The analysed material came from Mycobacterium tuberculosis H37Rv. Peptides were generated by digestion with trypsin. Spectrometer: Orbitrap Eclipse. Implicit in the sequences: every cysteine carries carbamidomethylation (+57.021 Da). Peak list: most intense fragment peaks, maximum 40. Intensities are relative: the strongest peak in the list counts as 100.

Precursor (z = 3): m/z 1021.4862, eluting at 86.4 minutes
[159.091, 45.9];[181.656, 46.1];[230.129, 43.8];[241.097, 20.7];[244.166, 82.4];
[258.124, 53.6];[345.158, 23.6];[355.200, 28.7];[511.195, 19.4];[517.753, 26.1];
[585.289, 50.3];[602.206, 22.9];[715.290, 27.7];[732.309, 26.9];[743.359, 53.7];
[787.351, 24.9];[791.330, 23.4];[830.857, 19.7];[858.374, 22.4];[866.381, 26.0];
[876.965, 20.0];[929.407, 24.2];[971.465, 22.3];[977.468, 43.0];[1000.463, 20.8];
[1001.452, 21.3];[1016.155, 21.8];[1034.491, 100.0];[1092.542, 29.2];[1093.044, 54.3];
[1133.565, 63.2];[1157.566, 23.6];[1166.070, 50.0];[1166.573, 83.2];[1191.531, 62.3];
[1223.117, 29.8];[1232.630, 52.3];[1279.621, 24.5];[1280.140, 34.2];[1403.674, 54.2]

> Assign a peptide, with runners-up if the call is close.
WASCNIFSTQDHAAAAVVVGPHGTPDEPK [near certain]

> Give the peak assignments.
159.091 is imm(W); 230.129 is a2; 244.166 is y2; 258.124 is b2; 345.158 is b3; 355.200 is y3-H2O; 517.753 is y10^2; 585.289 is y5; 602.206 is b5-NH3; 715.290 is b6-NH3; 732.309 is b6; 743.359 is y7; 830.857 is b15^2; 866.381 is b16^2; 876.965 is y18^2; 977.468 is y9; 1034.491 is y10; 1092.542 is y22^2; 1093.044 is y22^2+i; 1133.565 is y11; 1157.566 is y23-NH3^2; 1166.070 is y23^2; 1166.573 is y23^2+i; 1232.630 is y12; 1279.621 is y25^2

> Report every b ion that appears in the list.
b2, b3, b6, b15 and b16.

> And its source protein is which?
Adenosylhomocysteinase (ahcY, P9WGV3), residues 90 to 118.